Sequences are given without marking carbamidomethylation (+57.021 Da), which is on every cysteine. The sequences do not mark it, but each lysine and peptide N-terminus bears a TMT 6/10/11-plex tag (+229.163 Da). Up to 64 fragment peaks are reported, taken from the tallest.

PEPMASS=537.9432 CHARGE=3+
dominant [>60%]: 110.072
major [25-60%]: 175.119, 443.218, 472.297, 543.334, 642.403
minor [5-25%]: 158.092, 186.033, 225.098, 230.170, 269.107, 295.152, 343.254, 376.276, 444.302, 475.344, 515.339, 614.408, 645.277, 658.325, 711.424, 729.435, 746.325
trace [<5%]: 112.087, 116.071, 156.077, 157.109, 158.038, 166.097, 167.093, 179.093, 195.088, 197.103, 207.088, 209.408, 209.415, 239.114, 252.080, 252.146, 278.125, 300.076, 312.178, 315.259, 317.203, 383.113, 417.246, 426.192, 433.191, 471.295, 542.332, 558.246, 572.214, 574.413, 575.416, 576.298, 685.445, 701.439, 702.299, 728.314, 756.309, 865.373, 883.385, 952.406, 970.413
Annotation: imm. H = 110.072 | imm. R-NH3 = 112.087 | y1-H2O = 157.109 | y1-NH3 = 158.092 | y1 = 175.119 | int. SH-CO = 197.103 | int. SH-H2O = 207.088 | int. SH = 225.098 | cleaved tag = 230.170 | int. HT = 239.114 | int. MH = 269.107 | y2-NH3 = 295.152 | y2 = 312.178 | a1 = 315.259 | b1 = 343.254 | y3-NH3 = 426.192 | y7-H2O++ = 433.191 | y3 = 443.218 | a2 = 444.302 | b2 = 472.297 | a3 = 515.339 | b3 = 543.334 | y4 = 558.246 | b9-H2O++ = 576.298 | a4 = 614.408 | b4 = 642.403 | y5 = 645.277 | a5 = 701.439 | b5-H2O = 711.424 | y6-H2O = 728.314 | b5 = 729.435 | y6 = 746.325 | y7-H2O = 865.373 | y7 = 883.385 | y8-H2O = 952.406 | y8 = 970.413
Sequences that fit:
1) LEAVSHTSDMHR, probability 99%
Mods: only the fixed ones; Precursor error: +2.5 ppm; Backbone bonds with an ion: 11 of 11; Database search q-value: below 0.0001; Species: Homo sapiens; Order taken from the database: none

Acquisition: Origin (species): Homo sapiens. Recorded for this sample: run type: fraction series; material: cells; fraction: 7. Enzymatic digestion was performed using trypsin. Data were collected with HCD fragmentation on Q Exactive HF.